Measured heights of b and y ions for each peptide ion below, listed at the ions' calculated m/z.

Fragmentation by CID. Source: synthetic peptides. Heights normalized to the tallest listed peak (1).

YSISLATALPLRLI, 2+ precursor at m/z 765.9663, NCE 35
245.186 (0.01) "y2"
251.103 (0.01) "b2"
364.187 (0.01) "b3"
398.276 (0.02) "y7^2+"
401.287 (0.05) "y3"
451.219 (0.04) "b4"
484.319 (0.01) "y9^2+"
514.371 (0.01) "y4"
564.303 (0.06) "b5"
584.377 (0.01) "y11^2+"
611.424 (1.00) "y5"
635.340 (0.12) "b6"
640.919 (0.15) "y12^2+"
643.877 (0.15) "b12^2+"
684.435 (0.03) "y13^2+"
700.419 (0.32) "b13^2+"
724.508 (0.36) "y6"
736.388 (0.06) "b7"
795.545 (0.28) "y7"
807.425 (0.07) "b8"
896.593 (0.41) "y8"
920.509 (0.17) "b9"
967.630 (0.53) "y9"
1017.562 (0.01) "b10"
1080.714 (0.10) "y10"
1130.646 (0.03) "b11"
1167.746 (0.11) "y11"
1280.830 (0.01) "y12"
1286.747 (0.05) "b12"
1367.862 (0.01) "y13"
1399.831 (0.01) "b13"

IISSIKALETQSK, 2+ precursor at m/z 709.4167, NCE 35
227.175 (0.05) "b2"
234.145 (0.06) "y2"
314.207 (0.03) "b3"
353.193 (0.01) "y6^2+"
357.231 (0.01) "b7^2+"
362.203 (0.03) "y3"
401.239 (0.07) "b4"
413.773 (0.01) "b8^2+"
452.759 (0.04) "y8^2+"
463.251 (0.34) "y4"
478.295 (0.04) "b9^2+"
509.301 (0.03) "y9^2+"
514.324 (0.08) "b5"
552.817 (0.11) "y10^2+"
592.294 (0.17) "y5"
596.333 (1.00) "y11^2+"
636.364 (0.01) "b12^2+"
642.419 (0.07) "b6"
652.875 (0.25) "y12^2+"
705.378 (0.01) "y6"
713.456 (0.02) "b7"
776.415 (0.72) "y7"
826.540 (0.13) "b8"
904.510 (0.65) "y8"
955.582 (0.21) "b9"
1017.594 (0.12) "y9"
1056.630 (0.04) "b10"
1104.626 (0.10) "y10"
1184.688 (0.08) "b11"
1191.658 (0.42) "y11"
1271.721 (0.05) "b12"
1304.742 (0.01) "y12"

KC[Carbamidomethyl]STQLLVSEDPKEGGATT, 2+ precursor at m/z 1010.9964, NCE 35
289.133 (0.01) "b2"
292.150 (0.01) "y3"
349.172 (0.01) "y4"
376.165 (0.01) "b3"
406.193 (0.01) "y5"
438.209 (0.01) "y9^2+"
477.213 (0.01) "b4"
509.273 (0.01) "b9^2+"
535.236 (0.01) "y6"
546.246 (0.01) "y11^2+"
605.271 (0.02) "b5"
631.308 (0.01) "b11^2+"
652.322 (0.01) "y13^2+"
663.331 (0.01) "y7"
718.355 (0.04) "b6"
760.384 (1.00) "y8"
808.403 (0.02) "b14^2+"
823.418 (0.01) "y16^2+"
831.439 (0.10) "b7"
836.914 (0.01) "b15^2+"
865.425 (0.01) "b16^2+"
875.411 (0.03) "y9"
900.943 (0.03) "b17^2+"
930.508 (0.30) "b8"
946.949 (0.02) "y18^2+"
951.467 (0.05) "b18^2+"
1017.540 (0.02) "b9"
1091.485 (0.21) "y11"
1146.582 (0.06) "b10"
1190.554 (0.09) "y12"
1261.609 (0.85) "b11"
1303.638 (0.06) "y13"
1358.662 (0.01) "b12"
1416.722 (0.03) "y14"
1486.757 (0.02) "b13"
1544.780 (0.01) "y15"
1615.800 (0.01) "b14"
1645.828 (0.01) "y16"
1672.821 (0.01) "b15"
1729.843 (0.01) "b16"
1732.860 (0.01) "y17"
1800.880 (0.01) "b17"
1892.891 (0.01) "y18"

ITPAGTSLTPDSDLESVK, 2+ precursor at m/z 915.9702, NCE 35
312.192 (0.01) "b3"
333.213 (0.01) "y3"
383.229 (0.01) "b4"
440.250 (0.01) "b5"
462.256 (0.01) "y4"
495.243 (0.01) "y9^2+"
541.298 (0.02) "b6"
545.767 (0.01) "y10^2+"
575.340 (0.02) "y5"
602.309 (0.01) "y11^2+"
628.330 (0.04) "b7"
645.825 (0.01) "y12^2+"
690.367 (0.01) "y6"
696.349 (0.01) "y13^2+"
724.859 (0.01) "y14^2+"
741.414 (0.09) "b8"
760.378 (0.01) "y15^2+"
777.399 (0.03) "y7"
808.904 (1.00) "y16^2+"
842.462 (0.11) "b9"
859.428 (0.02) "y17^2+"
892.426 (0.01) "y8"
939.515 (0.01) "b10"
989.479 (0.34) "y9"
1054.542 (0.01) "b11"
1090.526 (0.26) "y10"
1141.573 (0.01) "b12"
1203.610 (0.07) "y11"
1256.600 (0.01) "b13"
1290.642 (0.07) "y12"
1369.685 (0.01) "b14"
1391.690 (0.02) "y13"
1448.712 (0.04) "y14"
1498.727 (0.01) "b15"
1519.749 (0.01) "y15"
1585.759 (0.01) "b16"
1616.801 (0.02) "y16"
1684.828 (0.02) "b17"

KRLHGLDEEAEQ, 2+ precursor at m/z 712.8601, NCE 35
276.119 (0.03) "y2"
285.203 (0.01) "b2"
347.156 (0.01) "y3"
353.230 (0.01) "b6^2+"
398.287 (0.02) "b3"
475.264 (0.02) "b8^2+"
476.199 (0.02) "y4"
514.220 (0.01) "y9^2+"
535.346 (0.09) "b4"
539.786 (0.11) "b9^2+"
570.762 (0.01) "y10^2+"
575.304 (0.13) "b10^2+"
592.368 (0.06) "b5"
605.241 (0.11) "y5"
639.826 (1.00) "b11^2+"
648.813 (0.17) "y11^2+"
705.452 (0.07) "b6"
720.268 (0.01) "y6"
820.479 (0.29) "b7"
833.352 (0.01) "y7"
890.374 (0.03) "y8"
949.521 (0.05) "b8"
1027.433 (0.04) "y9"
1078.564 (0.08) "b9"
1140.517 (0.02) "y10"
1149.601 (0.09) "b10"
1278.644 (0.08) "b11"
1296.618 (0.04) "y11"

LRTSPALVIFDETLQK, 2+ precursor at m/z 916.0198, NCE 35
270.192 (0.02) "b2"
275.171 (0.04) "y2"
371.240 (0.02) "b3"
388.255 (0.08) "y3"
419.761 (0.05) "b8^2+"
458.272 (0.07) "b4"
476.303 (0.05) "b9^2+"
489.303 (0.21) "y4"
497.266 (0.01) "y8^2+"
546.800 (0.01) "y9^2+"
549.837 (0.01) "b10^2+"
555.325 (0.02) "b5"
603.342 (0.01) "y10^2+"
607.351 (0.05) "b11^2+"
618.346 (0.49) "y5"
626.362 (0.11) "b6"
638.861 (0.01) "y11^2+"
687.387 (0.04) "y12^2+"
722.396 (0.08) "b13^2+"
733.373 (0.18) "y6"
739.446 (0.36) "b7"
778.938 (0.02) "b14^2+"
781.427 (0.01) "y14^2+"
838.515 (1.00) "b8"
842.967 (0.06) "b15^2+"
859.478 (0.03) "y15^2+"
880.441 (0.41) "y7"
951.599 (0.69) "b9"
993.525 (0.44) "y8"
1092.594 (0.17) "y9"
1098.667 (0.33) "b10"
1205.678 (0.06) "y10"
1213.694 (0.95) "b11"
1276.715 (0.02) "y11"
1342.737 (0.34) "b12"
1373.767 (0.10) "y12"
1443.784 (0.16) "b13"
1460.800 (0.03) "y13"
1556.868 (0.41) "b14"
1561.847 (0.08) "y14"
1684.927 (0.17) "b15"

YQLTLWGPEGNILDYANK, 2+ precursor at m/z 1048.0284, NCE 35
292.129 (0.01) "b2"
332.193 (0.02) "y3"
405.213 (0.03) "b3"
495.256 (0.06) "y4"
506.261 (0.03) "b4"
610.283 (0.08) "y5"
617.309 (0.01) "y11^2+"
619.345 (0.07) "b5"
645.820 (0.01) "y12^2+"
723.367 (0.08) "y6"
738.859 (0.04) "y13^2+"
795.402 (0.01) "y14^2+"
805.424 (0.19) "b6"
836.451 (0.03) "y7"
845.925 (0.05) "y15^2+"
862.446 (0.11) "b7"
902.467 (0.11) "y16^2+"
950.494 (0.02) "y8"
959.499 (0.01) "b8"
966.497 (0.01) "y17^2+"
1007.516 (0.07) "y9"
1088.541 (0.02) "b9"
1136.558 (0.01) "y10"
1145.563 (0.02) "b10"
1233.611 (0.38) "y11"
1259.605 (0.02) "b11"
1290.632 (1.00) "y12"
1372.690 (0.06) "b12"
1476.712 (0.54) "y13"
1485.774 (0.06) "b13"
1589.796 (0.11) "y14"
1600.801 (0.06) "b14"
1690.844 (0.08) "y15"
1763.864 (0.05) "b15"
1803.928 (0.03) "y16"
1834.901 (0.03) "b16"
1931.986 (0.01) "y17"
1948.944 (0.02) "b17"

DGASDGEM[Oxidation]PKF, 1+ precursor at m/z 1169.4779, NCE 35
331.125 (0.01) "b4"
391.234 (0.09) "y3"
446.152 (0.01) "b5"
503.173 (0.01) "b6"
538.269 (0.09) "y4"
632.216 (0.03) "b7"
667.312 (0.01) "y5"
724.333 (0.53) "y6"
779.251 (0.12) "b8"
839.360 (0.06) "y7"
876.304 (0.01) "b9"
926.392 (0.06) "y8"
997.430 (0.04) "y9"
1004.399 (0.07) "b10"
1054.451 (1.00) "y10"